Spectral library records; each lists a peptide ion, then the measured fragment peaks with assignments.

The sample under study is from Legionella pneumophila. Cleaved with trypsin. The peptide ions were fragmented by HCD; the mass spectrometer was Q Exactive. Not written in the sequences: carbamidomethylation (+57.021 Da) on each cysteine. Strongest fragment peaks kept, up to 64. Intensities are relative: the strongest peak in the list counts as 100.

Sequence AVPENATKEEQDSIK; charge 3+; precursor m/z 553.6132
101.071 | 4 = imm(Q)
110.072 | 4
129.066 | 3
129.102 | 23 = y1-H2O
130.086 | 11 = y1-NH3
136.076 | 5
143.118 | 100 = a2
147.113 | 26 = y1
171.113 | 31 = b2
175.119 | 3
186.087 | 3 = int. NA
187.144 | 3
199.108 | 21 = int. PE-CO
214.526 | 3
214.533 | 5
226.118 | 6
227.102 | 22 = int. PE
244.129 | 3
249.160 | 6
251.103 | 8
257.124 | 6
260.197 | 6 = y2
272.171 | 5
302.360 | 4
341.145 | 13 = int. PEN
347.229 | 13 = y3
384.187 | 3
412.182 | 7 = int. PENA
414.226 | 14
462.255 | 3 = y4
495.220 | 5
496.910 | 28 = y13^3
513.231 | 5 = int. PENAT
530.292 | 4
539.274 | 3 = y9^2
571.751 | 3
574.792 | 3 = y10^2
590.315 | 6 = y5
601.330 | 4
606.263 | 3
615.267 | 3
631.815 | 24 = y11^2
641.324 | 3 = int. PENATK
687.331 | 8 = y12-H2O^2
696.336 | 14 = y12^2
708.331 | 19
716.358 | 4
719.357 | 8 = y6
735.858 | 5 = y13-H2O^2
736.354 | 6 = y13-NH3^2
744.862 | 50 = y13^2
827.445 | 6
830.388 | 4 = y7-H2O
831.384 | 5
835.321 | 4
848.340 | 4
848.400 | 14 = y7
851.387 | 3
976.494 | 8 = y8
1077.542 | 9 = y9
1142.496 | 3
1148.580 | 3 = y10
1229.525 | 3
1262.623 | 3 = y11
Confidence: 0.99

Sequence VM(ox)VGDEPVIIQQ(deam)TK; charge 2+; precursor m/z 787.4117
120.081 | 8
126.055 | 7
129.102 | 11 = y1-H2O
136.076 | 11
138.055 | 20
147.113 | 9 = y1
155.118 | 9
166.086 | 100
173.128 | 11
175.119 | 6
182.081 | 11
183.113 | 15 = b2-CH4SO
185.165 | 10
201.123 | 17
202.082 | 6
212.103 | 7
213.160 | 11
219.116 | 10 = a2
228.134 | 7
229.155 | 26
230.084 | 25
233.165 | 19
242.150 | 8
247.111 | 96 = b2
248.160 | 10 = y2
261.160 | 25
269.113 | 7
282.181 | 30 = b3-CH4SO
289.162 | 10
300.191 | 9
302.364 | 10
346.179 | 15 = b3
358.161 | 13
376.171 | 13
377.203 | 6 = y3
413.276 | 12
461.210 | 9
487.251 | 6 = y4-H2O
488.235 | 7 = y4-NH3
505.261 | 21 = y4
529.298 | 7
533.293 | 7
548.201 | 6
583.272 | 6 = b6-CH4SO
599.387 | 7
618.345 | 25 = y5
631.316 | 21
665.358 | 9
731.430 | 14 = y6
732.363 | 34
755.411 | 9 = p-CH4SO^2
831.432 | 33
864.404 | 7
927.551 | 54 = y8
944.515 | 18
951.435 | 6
967.430 | 7
1043.585 | 8
1056.594 | 13 = y9
1082.475 | 6
1083.475 | 9
1171.621 | 10 = y10
1228.642 | 33 = y11
1327.710 | 41 = y12
Confidence: 0.98

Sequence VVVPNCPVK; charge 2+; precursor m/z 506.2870
101.071 | 3
102.055 | 4
104.053 | 7
104.107 | 4
110.072 | 5
116.071 | 3
120.081 | 16
129.102 | 11 = y1-H2O
130.086 | 5 = y1-NH3
132.102 | 2
136.076 | 14
147.113 | 10 = y1
165.055 | 3
166.086 | 3
169.133 | 3 = int. VP-CO
171.149 | 80 = a2
175.119 | 4
182.081 | 6
195.087 | 3
197.129 | 4 = int. VP
199.144 | 97 = b2
201.123 | 4
206.100 | 4
212.103 | 5 = int. PN
212.807 | 7
212.814 | 3
212.820 | 4
212.824 | 3
215.139 | 5
219.149 | 7
243.134 | 3
249.159 | 5
251.121 | 16
253.191 | 3
260.197 | 3
298.212 | 6 = b3
302.365 | 8
338.076 | 4
343.234 | 12 = y3
344.139 | 3
357.159 | 3 = int. CPV
357.683 | 16 = y6^2
372.133 | 16 = int. PNC
405.209 | 3
407.218 | 5 = y7^2
471.202 | 3 = int. VPNC
486.238 | 2 = y4-NH3
503.264 | 9 = y4
520.236 | 4
523.262 | 2
568.255 | 5 = int. PNCPV
600.280 | 2 = y5-NH3
617.307 | 8 = y5
619.306 | 4
638.288 | 3
697.334 | 2 = y6-NH3
714.360 | 100 = y6
733.347 | 8
735.346 | 5
766.347 | 7
813.428 | 45 = y7
880.414 | 3
898.408 | 2
912.497 | 3 = y8
Confidence: 0.99